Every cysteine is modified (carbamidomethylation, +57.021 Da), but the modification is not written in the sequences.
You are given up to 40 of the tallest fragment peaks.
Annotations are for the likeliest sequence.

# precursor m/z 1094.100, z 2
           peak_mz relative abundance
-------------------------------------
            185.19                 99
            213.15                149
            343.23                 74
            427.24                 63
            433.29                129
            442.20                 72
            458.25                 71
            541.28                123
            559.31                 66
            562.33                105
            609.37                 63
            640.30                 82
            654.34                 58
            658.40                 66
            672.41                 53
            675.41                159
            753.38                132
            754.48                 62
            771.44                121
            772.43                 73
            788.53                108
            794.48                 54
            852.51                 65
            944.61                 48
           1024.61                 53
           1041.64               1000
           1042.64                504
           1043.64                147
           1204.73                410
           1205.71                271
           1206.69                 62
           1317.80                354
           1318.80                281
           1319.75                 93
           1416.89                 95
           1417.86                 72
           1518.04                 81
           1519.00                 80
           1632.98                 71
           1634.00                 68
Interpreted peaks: 433.29: y(4), 562.33: y(5), 675.41: y(6), 788.53: y(7), 944.61: y(9), 1041.64: y(10), 1204.73: y(11), 1317.80: y(12), 1416.89: y(13), 1518.04: y(14), 1632.98: y(15), 213.15: b(2), 427.24: b(4), 771.44: b(7), 658.40: y(6)-17, 1024.61: y(10)-17, 753.38: b(7)-18, 852.51: b(8)-18, 185.19: a(2), 772.43: b(7) M+1, 1042.64: y(10) M+1, 1205.71: y(11) M+1, 1318.80: y(12) M+1, 1417.86: y(13) M+1, 1519.00: y(14) M+1, 1634.00: y(15) M+1
Hits: {"VIVDQDTVLYPGVILEGQTK": 0.99}
Mods: none
Elemental formula: C99H163N23O32
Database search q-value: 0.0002

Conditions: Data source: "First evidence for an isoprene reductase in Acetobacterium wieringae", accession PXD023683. Sample conditions: organism: enrichment culture (Acetobacterium wieringae and Comamonas sp.); material: cells; medium: H2/bicarbonate minimal medium; treatment: isoprene; time: 10 days. Cleaved with trypsin. The peptide ions were fragmented by HCD; the mass spectrometer was Orbitrap Fusion Lumos. MS2 resolution: low (0.5 m/z tolerance).